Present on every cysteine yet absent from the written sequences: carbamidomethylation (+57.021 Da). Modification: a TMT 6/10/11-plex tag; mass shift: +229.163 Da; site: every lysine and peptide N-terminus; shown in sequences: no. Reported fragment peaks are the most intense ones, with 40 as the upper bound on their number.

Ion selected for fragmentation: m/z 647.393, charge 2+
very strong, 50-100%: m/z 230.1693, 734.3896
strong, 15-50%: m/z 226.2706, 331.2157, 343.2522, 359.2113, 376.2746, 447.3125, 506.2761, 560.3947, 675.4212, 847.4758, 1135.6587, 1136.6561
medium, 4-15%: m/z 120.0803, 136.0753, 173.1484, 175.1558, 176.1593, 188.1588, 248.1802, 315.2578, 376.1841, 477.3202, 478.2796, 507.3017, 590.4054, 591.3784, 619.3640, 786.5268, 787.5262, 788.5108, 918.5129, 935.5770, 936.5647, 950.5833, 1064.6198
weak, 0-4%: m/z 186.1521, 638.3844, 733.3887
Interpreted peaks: y1 +K = 376.2746 | y2 +A = 447.3125 | y3 +L = 560.3947 | y4 +D = 675.4212 | y5 +I = 788.5108 | y6 +F = 935.5770 | b1 +E = 359.2113 | b2 +F = 506.2761 | b3 +I = 619.3640 | b4 +D = 734.3896 | b5 +L = 847.4758 | b6 +A = 918.5129 | a1 = 331.2157 | a2 = 478.2796 | p-H2O^2 = 638.3844 | FID internal = 376.1841 | Imm-F = 120.0803 | whole tag = 230.1693
Rank 1: EFIDLAK (99%)
Modified residues: only the fixed ones | Calculated monoisotopic mass: 1292.7746 Da | Share of listed intensity explained: 68% | Bonds covered: 6 of 6 | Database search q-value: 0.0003 | Precursor neutral mass: 1292.771 Da | Residues whose order the peaks leave open: none

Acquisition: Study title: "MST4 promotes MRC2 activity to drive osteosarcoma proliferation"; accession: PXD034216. Sample: Homo sapiens. The sample: strain: SaOS-2; material: osteosarcoma cells; tmt mix: MST4 overexpression and empty vector control, three replicates each. Protease used: trypsin. The instrument was Orbitrap Fusion, and the fragmentation method was HCD.